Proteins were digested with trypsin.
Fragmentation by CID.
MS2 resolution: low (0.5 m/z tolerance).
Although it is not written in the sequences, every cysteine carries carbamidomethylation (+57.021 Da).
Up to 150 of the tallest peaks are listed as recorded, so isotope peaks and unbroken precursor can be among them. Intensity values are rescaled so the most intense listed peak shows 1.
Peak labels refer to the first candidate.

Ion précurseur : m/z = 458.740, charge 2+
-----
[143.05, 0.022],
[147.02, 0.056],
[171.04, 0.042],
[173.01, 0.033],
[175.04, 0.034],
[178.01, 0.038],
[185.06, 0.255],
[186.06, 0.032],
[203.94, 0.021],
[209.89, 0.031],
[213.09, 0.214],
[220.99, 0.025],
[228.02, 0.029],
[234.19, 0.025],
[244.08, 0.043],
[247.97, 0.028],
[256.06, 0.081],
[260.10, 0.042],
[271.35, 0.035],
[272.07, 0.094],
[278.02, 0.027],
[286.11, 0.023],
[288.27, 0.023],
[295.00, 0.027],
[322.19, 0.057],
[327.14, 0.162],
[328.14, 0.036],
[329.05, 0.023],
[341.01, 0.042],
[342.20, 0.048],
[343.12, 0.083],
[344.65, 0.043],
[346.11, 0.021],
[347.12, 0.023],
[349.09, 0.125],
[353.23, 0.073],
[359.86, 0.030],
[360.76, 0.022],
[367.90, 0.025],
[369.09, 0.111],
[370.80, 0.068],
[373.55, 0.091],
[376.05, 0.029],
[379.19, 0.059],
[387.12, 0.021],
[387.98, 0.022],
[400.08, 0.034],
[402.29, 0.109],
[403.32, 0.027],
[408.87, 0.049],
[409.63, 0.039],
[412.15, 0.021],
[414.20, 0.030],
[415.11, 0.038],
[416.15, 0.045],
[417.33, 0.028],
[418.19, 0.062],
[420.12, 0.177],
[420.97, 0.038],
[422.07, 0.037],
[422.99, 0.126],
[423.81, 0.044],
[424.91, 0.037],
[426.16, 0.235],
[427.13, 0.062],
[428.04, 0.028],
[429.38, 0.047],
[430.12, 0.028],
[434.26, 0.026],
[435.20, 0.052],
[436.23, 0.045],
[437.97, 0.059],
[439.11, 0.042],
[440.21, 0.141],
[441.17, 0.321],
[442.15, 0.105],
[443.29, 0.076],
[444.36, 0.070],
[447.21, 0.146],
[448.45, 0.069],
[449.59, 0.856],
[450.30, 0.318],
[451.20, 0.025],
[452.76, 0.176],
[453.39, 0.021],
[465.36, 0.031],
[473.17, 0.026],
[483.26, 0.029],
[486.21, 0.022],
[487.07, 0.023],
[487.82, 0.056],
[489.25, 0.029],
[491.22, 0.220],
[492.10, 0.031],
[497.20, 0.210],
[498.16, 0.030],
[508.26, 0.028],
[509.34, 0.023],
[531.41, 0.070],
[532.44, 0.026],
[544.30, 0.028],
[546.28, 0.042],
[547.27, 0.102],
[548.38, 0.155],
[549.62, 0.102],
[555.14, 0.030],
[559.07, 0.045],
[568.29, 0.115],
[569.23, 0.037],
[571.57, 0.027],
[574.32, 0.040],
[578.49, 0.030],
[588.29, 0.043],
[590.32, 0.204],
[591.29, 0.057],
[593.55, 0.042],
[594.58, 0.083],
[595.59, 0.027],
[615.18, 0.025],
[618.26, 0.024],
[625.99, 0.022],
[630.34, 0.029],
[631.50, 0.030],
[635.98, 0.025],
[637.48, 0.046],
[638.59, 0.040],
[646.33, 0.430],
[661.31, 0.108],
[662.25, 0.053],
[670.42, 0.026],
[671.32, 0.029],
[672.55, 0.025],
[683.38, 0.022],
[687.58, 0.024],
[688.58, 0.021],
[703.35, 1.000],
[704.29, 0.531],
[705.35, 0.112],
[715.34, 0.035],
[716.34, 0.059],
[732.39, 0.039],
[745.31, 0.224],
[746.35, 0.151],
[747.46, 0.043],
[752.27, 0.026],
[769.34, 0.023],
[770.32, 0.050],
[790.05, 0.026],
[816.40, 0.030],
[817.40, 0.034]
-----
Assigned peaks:
147.02: y1
234.19: y2
349.09: y3
420.12: y4
491.22: y5
590.32: y6
661.31: y7
732.39: y8
402.29: y9++
185.06: b2
256.06: b3
327.14: b4
426.16: b5
497.20: b6
568.29: b7
683.38: b8
770.32: b9
449.59: precursor-H2O++
420.97: y4 iso1
427.13: b5 iso1
492.10: y5 iso1
498.16: b6 iso1
569.23: b7 iso1
591.29: y6 iso1
662.25: y7 iso1
Top hit: [Acetyl]-AAAAVAADSK
P(correct): 98%
Calculated mass: 915.4662 Da
Explained intensity: 28%
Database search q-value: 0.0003
Order not fixed by the main ion series: none